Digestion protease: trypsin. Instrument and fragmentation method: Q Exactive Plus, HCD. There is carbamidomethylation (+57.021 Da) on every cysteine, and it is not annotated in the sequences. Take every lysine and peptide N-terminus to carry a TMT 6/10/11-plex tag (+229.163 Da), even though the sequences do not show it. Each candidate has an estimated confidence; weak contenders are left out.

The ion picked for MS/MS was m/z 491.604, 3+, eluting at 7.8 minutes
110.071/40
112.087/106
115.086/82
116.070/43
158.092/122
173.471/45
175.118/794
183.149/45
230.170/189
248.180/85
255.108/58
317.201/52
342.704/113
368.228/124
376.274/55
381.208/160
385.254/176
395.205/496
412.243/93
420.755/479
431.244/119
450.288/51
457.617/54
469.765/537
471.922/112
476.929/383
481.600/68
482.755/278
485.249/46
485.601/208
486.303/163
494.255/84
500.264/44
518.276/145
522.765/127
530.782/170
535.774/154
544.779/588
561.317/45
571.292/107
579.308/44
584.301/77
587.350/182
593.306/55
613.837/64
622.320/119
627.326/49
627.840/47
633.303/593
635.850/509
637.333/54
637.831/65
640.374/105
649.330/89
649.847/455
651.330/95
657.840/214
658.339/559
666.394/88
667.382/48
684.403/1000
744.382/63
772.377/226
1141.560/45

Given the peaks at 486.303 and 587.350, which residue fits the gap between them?
The separation is 101.047, consistent with threonine (T) at residue mass 101.048.

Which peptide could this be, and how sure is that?
1) SNSDRPTTPLR (very strong)

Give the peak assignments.
y6: 684.403
y1: 175.118
b4: 633.303
b8 2+: 544.779
b5 2+: 395.205
y7 2+: 420.755
b10 2+: 649.847
b5-NH3: 772.377
prec-H2O 3+: 485.601
tag ion: 230.170
y5: 587.350
y3: 385.254
y4: 486.303
b8-H2O 2+: 535.774
b3: 518.276
y3-NH3: 368.228
y1-NH3: 158.092
b2: 431.244
y6 2+: 342.704
Imm-R-NH3: 112.087
y7-NH3 2+: 412.243
y6-H2O: 666.394
b7 2+: 494.255
b9-H2O 2+: 584.301
b9 2+: 593.306
b1: 317.201
y6-NH3: 667.382
b7-H2O 2+: 485.249
b3-H2O: 500.264

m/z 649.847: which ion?
At m/z 649.847: b10 2+, corresponding to the first 10 residues (SNSDRPTTPL), charge 2+.

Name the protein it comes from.
Uncharacterized protein (CTHT_0007400, G0RYP3, Chaetomium thermophilum), residues 151 to 161.

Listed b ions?
b1, b2, b3, b4, b5, b7, b8, b9 and b10.